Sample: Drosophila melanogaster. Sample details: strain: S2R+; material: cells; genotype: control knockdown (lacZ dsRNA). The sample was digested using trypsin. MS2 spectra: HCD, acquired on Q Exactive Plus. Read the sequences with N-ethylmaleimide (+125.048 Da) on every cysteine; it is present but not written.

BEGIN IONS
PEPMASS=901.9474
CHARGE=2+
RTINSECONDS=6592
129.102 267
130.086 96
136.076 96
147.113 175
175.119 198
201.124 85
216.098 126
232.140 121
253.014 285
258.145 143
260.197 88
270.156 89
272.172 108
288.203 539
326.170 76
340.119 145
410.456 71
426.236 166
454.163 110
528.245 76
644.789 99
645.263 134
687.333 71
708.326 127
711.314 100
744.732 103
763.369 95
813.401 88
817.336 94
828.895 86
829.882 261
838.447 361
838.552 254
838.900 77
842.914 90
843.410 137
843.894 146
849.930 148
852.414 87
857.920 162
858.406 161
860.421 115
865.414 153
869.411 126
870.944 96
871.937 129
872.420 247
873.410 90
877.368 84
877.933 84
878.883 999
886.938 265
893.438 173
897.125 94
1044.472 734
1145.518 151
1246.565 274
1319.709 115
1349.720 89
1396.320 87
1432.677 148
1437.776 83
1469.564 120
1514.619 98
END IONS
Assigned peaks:
- y1, 175.119
- y2, 232.140
- y12, 1044.472
- y13, 1145.518
- y14, 1246.565
- y16, 1432.677
- b2, 201.124
- b3, 258.145
- y16-NH3(2+), 708.326
- p-NH3(2+), 893.438
- internal SGA, 216.098
First choice: SLGLSVTTPGGSSGAPDSGR
Reliability: fairly confident
Mods: none | Formula: C73H123N23O30 | Error: -0.2 ppm | Observed mass: 1801.880 Da | Order not shown by the fragments: S1-L2, S5-V6, P9-S18